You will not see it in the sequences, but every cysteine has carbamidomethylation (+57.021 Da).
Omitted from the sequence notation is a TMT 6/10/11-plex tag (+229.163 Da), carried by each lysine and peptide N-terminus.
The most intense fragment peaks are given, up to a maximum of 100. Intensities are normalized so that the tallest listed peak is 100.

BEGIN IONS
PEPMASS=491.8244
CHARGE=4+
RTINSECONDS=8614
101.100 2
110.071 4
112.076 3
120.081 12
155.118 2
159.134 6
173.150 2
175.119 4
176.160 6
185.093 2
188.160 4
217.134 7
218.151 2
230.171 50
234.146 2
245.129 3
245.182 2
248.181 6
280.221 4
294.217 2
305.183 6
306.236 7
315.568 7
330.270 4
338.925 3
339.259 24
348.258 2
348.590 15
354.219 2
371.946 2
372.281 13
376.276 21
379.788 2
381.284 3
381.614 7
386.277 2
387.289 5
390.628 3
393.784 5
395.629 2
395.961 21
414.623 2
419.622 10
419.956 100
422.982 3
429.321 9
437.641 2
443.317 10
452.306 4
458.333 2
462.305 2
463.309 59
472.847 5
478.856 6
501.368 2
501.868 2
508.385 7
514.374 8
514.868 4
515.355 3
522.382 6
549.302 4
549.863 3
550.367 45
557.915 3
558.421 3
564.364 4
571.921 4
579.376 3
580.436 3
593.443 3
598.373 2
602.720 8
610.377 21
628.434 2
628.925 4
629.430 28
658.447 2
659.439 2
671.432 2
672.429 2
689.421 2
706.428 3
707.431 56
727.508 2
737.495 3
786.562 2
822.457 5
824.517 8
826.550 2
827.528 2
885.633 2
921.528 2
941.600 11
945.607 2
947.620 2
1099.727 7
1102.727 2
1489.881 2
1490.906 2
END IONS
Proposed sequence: KKVVDPFSK [almost certain, 99%]
Modifications: only the fixed ones | Formula: C81[13C]16H162N16[15N]4O21 | Mass error: +2.2 ppm | Share of listed intensity explained: 53% | Bond coverage: 8 of 8 | Measured neutral mass: 1963.268 Da
Annotation: b5^3 419.96 | y2 463.31 | y4 707.43 | intact tag 230.17 | b5^2 629.43 | y3 610.38 | y1 376.28 | b3^3 348.59 | immonium F 120.08 | b2^3 315.57 | b4^3 381.61 | int(PF-28) 217.13 | b3^2 522.38 | b2^2 472.85 | y5 822.46 | b6^3 452.31 | b4^2 571.92 | int(PF) 245.13 | b1^2 294.22 | int(KVVD) 671.43 | y4-18 689.42 | y6 921.53 | y4^2 354.22

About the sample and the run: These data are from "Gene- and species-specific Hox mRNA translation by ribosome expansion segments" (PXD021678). Organism of origin: Mus musculus. Sample details: strain: C3H/10T1/2; material: cell lysate; extract: 4xS1m aptamer RNA pulldown, RNase A eluate. The sample was digested using trypsin. Spectra were acquired by HCD fragmentation; the instrument was LTQ Orbitrap Elite.